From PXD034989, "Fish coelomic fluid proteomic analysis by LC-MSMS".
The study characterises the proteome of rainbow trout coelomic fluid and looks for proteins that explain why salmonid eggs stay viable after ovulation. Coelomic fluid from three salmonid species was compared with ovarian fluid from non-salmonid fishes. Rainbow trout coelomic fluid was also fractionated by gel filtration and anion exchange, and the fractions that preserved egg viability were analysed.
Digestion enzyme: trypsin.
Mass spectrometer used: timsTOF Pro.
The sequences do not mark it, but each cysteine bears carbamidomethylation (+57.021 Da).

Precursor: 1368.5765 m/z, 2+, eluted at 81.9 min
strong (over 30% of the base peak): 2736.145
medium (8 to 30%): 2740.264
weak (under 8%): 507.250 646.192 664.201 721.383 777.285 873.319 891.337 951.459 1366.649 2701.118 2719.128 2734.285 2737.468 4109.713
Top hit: ENCMEINFNEQDYVNDTICSLK (confidence 60%)
Peak annotations:
parent: 2736.145
b6: 777.285
b7: 891.337
y6: 721.383
y4: 507.250
b7-H2O: 873.319
b5-H2O: 646.192
b5: 664.201